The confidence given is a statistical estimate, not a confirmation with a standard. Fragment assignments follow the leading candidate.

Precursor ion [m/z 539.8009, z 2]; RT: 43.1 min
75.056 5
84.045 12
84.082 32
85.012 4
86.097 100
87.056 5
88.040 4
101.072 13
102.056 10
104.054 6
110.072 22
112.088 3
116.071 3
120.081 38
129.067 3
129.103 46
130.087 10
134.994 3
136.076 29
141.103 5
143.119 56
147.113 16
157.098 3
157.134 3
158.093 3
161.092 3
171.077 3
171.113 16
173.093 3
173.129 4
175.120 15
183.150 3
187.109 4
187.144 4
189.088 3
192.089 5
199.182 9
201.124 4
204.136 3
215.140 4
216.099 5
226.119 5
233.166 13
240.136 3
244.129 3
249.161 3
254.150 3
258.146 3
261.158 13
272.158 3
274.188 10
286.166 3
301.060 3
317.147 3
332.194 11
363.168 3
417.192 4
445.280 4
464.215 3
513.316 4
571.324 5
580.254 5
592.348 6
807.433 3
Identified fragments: 84.045 is immonium Q-NH3, 84.082 is immonium K-NH3, 86.097 is immonium L/I, 87.056 is immonium N, 101.072 is immonium Q, 120.081 is immonium F, 129.103 is y1-H2O, 130.087 is y1-NH3, 143.119 is a2, 147.113 is y1, 161.092 is int. TS-CO, 171.077 is int. TS-H2O, 171.113 is b2, 187.144 is int. IT-CO, 189.088 is int. TS, 215.140 is int. IT, 216.099 is int. SQ, 244.129 is y2-NH3, 254.150 is b3-H2O, 261.158 is y2, 272.158 is b3, 317.147 is int. TSQ, 332.194 is y3, 363.168 is int. SQF, 445.280 is y4, 464.215 is int. TSQF, 592.348 is y5, 807.433 is y7
Putative IDs:
* GITSQFIANK	99%
Formula: C48H79N13O15 | Error: +5.0 ppm | Share of listed intensity explained: 66% | Measured neutral mass: 1077.587 Da

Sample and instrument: Species listed for the study: Candidatus Kuenenia stuttgartensis and Candidatus Brocadia sapporoensis. Experimental condition: material: enrichment culture biomass. The peptides come from proteins digested with trypsin. The instrument in this experiment was Q Exactive; ions were fragmented by HCD.